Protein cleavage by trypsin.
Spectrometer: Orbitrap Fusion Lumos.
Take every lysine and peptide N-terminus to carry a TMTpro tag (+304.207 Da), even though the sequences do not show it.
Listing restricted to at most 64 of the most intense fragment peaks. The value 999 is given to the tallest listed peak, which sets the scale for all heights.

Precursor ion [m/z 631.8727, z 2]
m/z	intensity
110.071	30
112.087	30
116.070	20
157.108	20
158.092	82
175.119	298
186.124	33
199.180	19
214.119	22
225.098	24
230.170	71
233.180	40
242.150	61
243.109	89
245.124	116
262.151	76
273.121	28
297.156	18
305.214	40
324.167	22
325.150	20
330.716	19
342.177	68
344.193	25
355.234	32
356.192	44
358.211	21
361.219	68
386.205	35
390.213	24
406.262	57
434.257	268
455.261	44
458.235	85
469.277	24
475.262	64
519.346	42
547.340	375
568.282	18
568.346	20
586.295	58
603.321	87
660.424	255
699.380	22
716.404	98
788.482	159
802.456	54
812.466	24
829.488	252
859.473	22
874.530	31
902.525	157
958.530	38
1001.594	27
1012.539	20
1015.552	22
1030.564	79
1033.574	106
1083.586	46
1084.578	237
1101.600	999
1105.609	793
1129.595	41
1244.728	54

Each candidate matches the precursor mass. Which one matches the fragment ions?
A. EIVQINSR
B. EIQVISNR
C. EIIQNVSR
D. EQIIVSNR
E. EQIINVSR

Result: C, EIIQNVSR. Count of matched b and y ions: 7 for A, 5 for B, 13 for C, 5 for D and 9 for E.

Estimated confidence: confident, 99%
What each peak is: 547.340 = b2, 175.119 = y1, 434.257 = b1, 660.424 = b3, 829.488 = y7, 788.482 = b4, 902.525 = b5, 245.124 = y2-NH3, 716.404 = y6, 243.109 = int(QN), 603.321 = y5, 458.235 = y4-NH3, 158.092 = y1-NH3, 262.151 = y2, 342.177 = int(QNV), 361.219 = y3, 475.262 = y4, 242.150 = int(IQ), 586.295 = y5-NH3, 406.262 = a1, 455.261 = int(IQNV), 356.192 = int(IQN), 519.346 = a2, 305.214 = tag ion, 186.124 = int(NV-CO), 355.234 = int(IIQ), 874.530 = a5, 112.087 = imm(R-NH3), 1001.594 = b6, 344.193 = y3-NH3, 469.277 = int(IIQN), 812.466 = y7-NH3, 214.119 = int(NV), 699.380 = y6-NH3, 157.108 = y1-H2O